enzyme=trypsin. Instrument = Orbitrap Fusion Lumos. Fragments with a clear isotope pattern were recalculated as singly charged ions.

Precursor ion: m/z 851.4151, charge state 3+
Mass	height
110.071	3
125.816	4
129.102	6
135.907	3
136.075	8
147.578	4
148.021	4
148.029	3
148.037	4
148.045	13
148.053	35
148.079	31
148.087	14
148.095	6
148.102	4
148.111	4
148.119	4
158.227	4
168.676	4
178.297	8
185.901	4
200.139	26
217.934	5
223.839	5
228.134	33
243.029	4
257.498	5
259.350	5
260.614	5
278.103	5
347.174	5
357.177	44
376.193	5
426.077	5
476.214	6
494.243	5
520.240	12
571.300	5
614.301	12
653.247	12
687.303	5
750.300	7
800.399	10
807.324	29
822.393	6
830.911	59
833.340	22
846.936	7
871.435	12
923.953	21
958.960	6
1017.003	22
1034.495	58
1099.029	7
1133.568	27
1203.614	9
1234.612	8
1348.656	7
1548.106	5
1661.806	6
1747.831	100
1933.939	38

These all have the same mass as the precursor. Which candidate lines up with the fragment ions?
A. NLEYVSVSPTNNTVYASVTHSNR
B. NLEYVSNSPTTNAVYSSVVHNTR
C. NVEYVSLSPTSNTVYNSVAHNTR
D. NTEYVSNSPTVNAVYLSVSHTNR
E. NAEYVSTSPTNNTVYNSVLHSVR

Option A, NLEYVSVSPTNNTVYASVTHSNR. Matches among the b and y ions: 16 for A, 6 for B, 2 for C, 2 for D and 0 for E.

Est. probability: 0.99
Matched peaks:
  110.071 H immonium
  136.075 Y immonium
  200.139 a2
  228.134 b2
  357.177 b3
  376.193 y3
  520.240 b4
  614.301 y5
  800.399 y7
  822.393 y15-NH3++
  830.911 y15++
  871.435 y8
  923.953 y17++
  958.960 y18-NH3++
  1017.003 y19++
  1034.495 y9
  1133.568 y10
  1234.612 y11
  1348.656 y12
  1747.831 y16
  1933.939 y18